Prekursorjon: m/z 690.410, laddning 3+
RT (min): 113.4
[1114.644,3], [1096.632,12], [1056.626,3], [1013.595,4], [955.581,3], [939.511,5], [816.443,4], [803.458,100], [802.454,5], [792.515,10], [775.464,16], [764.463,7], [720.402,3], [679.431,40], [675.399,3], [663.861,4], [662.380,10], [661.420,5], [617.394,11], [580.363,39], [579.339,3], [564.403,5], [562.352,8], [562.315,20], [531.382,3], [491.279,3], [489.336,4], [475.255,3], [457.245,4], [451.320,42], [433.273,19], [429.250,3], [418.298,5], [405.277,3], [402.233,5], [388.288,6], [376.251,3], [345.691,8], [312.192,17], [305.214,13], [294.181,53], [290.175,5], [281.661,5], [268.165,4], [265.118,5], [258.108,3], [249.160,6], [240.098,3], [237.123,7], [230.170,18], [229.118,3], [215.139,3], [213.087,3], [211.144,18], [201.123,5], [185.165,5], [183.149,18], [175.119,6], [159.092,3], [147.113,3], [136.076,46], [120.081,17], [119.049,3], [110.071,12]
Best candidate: [TMTpro]-QEQIPLTYIVEK[TMTpro] - 99%
Molecular formula: C83[13C]14H159N17[15N]4O27
Calculated monoisotopic mass: 2068.2065 Da
Matched intensity: 74%
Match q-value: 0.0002
Protein match: Metalloendopeptidase OMA1, mitochondrial (OMA1, Q96E52)
Precursor neutral mass: 2068.208 Da
Interpreted peaks: 136.08 [immonium Y]; 183.15 [IP-CO internal]; 201.12 [VE-CO internal]; 211.14 [IP internal]; 215.14 [LT internal]; 229.12 [VE internal]; 237.12 [TY-CO internal]; 240.10 [EQ-H2O internal]; 258.11 [EQ internal]; 265.12 [TY internal]; 294.18 [PLT-H2O internal]; 305.21 [cleaved tag]; 312.19 [PLT internal]; 405.28 [a1]; 433.27 [b1]; 451.32 [y1]; 475.26 [PLTY internal]; 562.32 [b2]; 562.35 [y2-H2O]; 580.36 [y2]; 661.42 [y3-H2O]; 662.38 [a3]; 679.43 [y3]; 775.46 [a4]; 792.52 [y4]; 803.46 [b4]; 955.58 [y5]; 1013.60 [b6]; 1056.63 [y6]; 1096.63 [b7-H2O]; 1114.64 [b7]

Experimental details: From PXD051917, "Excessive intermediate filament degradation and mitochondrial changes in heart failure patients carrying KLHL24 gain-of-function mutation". Source organism: Homo sapiens. The protease used was trypsin. Instrument = Orbitrap Exploris 480; fragmentation = HCD.